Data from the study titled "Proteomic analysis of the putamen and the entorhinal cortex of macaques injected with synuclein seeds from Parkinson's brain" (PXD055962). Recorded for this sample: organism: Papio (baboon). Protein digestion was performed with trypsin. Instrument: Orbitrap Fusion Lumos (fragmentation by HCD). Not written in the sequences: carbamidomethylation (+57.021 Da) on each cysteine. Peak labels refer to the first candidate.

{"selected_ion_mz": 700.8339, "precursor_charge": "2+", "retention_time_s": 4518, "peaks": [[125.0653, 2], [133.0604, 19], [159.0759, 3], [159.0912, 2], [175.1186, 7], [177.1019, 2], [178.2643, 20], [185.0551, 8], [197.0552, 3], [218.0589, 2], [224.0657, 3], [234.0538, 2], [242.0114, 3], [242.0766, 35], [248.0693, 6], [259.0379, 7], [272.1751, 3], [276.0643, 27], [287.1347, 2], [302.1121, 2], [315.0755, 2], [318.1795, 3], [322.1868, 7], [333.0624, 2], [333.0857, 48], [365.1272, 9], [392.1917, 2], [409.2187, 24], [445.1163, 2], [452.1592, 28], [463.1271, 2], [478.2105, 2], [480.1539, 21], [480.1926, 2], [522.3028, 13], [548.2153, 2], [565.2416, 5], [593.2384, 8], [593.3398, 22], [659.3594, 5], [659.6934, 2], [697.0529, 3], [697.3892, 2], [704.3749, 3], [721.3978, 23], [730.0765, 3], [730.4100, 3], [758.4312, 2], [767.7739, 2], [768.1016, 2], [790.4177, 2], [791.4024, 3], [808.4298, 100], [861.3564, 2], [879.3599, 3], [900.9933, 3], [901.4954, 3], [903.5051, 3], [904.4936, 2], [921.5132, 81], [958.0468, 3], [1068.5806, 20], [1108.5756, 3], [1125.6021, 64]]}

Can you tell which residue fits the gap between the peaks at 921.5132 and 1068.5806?
Observed 147.0674, residue mass 147.0684, matched to phenylalanine (F).

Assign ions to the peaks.
175.1186 [y1 +R] | 322.1868 [y2 +F] | 409.2187 [y3 +S] | 522.3028 [y4 +L] | 593.3398 [y5 +A] | 721.3978 [y6 +Q] | 808.4298 [y7 +S] | 921.5132 [y8 +L] | 1068.5806 [y9 +F] | 1125.6021 [y10 +G] | 276.0643 [b2 +DC] | 333.0857 [b3 +G] | 480.1539 [b4 +F] | 593.2384 [b5 +L] | 879.3599 [b8 +SQA] | 392.1917 [y3-NH3] | 704.3749 [y6-NH3] | 790.4177 [y7-H2O] | 791.4024 [y7-NH3] | 903.5051 [y8-H2O] | 904.4936 [y8-NH3] | 1108.5756 [y10-NH3] | 315.0755 [b3-H2O] | 861.3564 [b8-H2O] | 248.0693 [a2] | 452.1592 [a4] | 565.2416 [a5] | 218.0589 [internal-CG] | 287.1347 [internal-SQA] | 318.1795 [internal-GFL] | 365.1272 [internal-CGF] | 478.2105 [internal-CGFL]

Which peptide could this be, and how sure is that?
DCGFLSQALSFR - near certain, 99%